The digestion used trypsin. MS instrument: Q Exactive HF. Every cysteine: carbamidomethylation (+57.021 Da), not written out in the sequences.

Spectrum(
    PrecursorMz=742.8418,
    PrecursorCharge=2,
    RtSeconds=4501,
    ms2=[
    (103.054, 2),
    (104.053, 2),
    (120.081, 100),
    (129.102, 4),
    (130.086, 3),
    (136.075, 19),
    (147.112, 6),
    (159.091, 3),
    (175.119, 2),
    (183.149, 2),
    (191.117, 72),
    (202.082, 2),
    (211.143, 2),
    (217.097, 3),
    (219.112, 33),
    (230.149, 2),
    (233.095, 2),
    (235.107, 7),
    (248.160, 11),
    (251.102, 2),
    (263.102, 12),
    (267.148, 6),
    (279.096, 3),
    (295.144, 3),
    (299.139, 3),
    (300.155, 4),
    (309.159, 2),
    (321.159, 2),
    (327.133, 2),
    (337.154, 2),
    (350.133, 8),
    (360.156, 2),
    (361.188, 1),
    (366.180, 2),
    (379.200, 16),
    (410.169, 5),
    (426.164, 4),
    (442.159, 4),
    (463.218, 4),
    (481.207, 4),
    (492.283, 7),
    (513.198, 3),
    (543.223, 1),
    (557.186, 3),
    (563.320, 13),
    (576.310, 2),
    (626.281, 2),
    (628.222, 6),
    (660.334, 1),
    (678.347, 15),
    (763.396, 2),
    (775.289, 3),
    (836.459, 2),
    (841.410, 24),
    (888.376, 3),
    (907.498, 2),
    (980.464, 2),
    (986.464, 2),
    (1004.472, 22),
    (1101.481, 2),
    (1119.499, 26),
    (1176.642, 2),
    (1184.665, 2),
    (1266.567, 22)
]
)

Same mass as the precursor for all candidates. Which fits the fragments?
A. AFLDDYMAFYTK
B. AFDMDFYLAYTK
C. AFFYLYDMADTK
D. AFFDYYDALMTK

D

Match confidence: firm, 99%
Marked peaks:
120.081 imm. F
191.117 a2
219.112 b2
1119.499 y9
841.410 y7
1266.567 y10
1004.472 y8
136.075 imm. Y
379.200 y3
678.347 y6
563.320 y5
263.102 int. FD
248.160 y2
350.133 int. YDA
235.107 int. FD-CO
492.283 y4
267.148 int. FF-CO
147.112 y1
410.169 int. FFD
481.207 b4
129.102 y1-H2O
442.159 int. DYY
426.164 int. FDY
300.155 int. DAL
463.218 int. YDAL
279.096 int. DY
299.139 int. YY-CO
295.144 int. FF
513.198 int. YYDA
557.186 int. DYYD
130.086 y1-NH3
366.180 b3
251.102 int. DY-CO
104.053 imm. M
230.149 y2-H2O
233.095 int. MT
986.464 y8-H2O
327.133 int. YY
1101.481 y9-H2O
660.334 y6-H2O
361.188 y3-H2O